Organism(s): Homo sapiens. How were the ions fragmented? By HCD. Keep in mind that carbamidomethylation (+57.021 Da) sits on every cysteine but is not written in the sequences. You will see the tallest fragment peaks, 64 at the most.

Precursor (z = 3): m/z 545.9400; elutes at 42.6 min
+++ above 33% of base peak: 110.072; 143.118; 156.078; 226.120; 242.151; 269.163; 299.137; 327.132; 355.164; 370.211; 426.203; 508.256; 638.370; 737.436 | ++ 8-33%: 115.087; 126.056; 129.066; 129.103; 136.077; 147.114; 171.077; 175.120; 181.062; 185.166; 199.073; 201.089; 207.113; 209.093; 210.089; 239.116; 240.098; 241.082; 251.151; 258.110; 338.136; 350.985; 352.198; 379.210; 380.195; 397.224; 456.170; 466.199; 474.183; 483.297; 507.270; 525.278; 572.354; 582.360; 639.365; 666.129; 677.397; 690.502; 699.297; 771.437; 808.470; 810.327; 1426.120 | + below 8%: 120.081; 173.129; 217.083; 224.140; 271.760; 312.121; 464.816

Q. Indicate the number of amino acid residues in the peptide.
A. It has 15 residues.

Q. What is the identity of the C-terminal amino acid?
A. Histidine, i.e. H.

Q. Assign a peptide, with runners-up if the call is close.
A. ESGAEPQEAVLQQLH
Match probability: 0.99

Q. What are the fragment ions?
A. 110.072 (imm. H) | 156.078 (y1) | 199.073 (b2-H2O) | 217.083 (b2) | 240.098 (int. GAE-H2O) | 251.151 (y2-H2O) | 258.110 (int. GAE) | 269.163 (y2) | 327.132 (b4-H2O) | 355.164 (int. EPQ) | 370.211 (int. LQQ) | 379.210 (y3-H2O) | 380.195 (y3-NH3) | 397.224 (y3) | 426.203 (int. AEPQ) | 456.170 (b5-H2O) | 474.183 (b5) | 483.297 (int. LQQL) | 507.270 (y4-H2O) | 508.256 (y4-NH3) | 525.278 (y4) | 638.370 (y5) | 699.297 (b7) | 737.436 (y6) | 808.470 (y7) | 810.327 (b8-H2O)

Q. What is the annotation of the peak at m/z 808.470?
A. The peak at m/z 808.470 is assigned to y7, which represents the last 7 residues (AVLQQLH), charge 1+.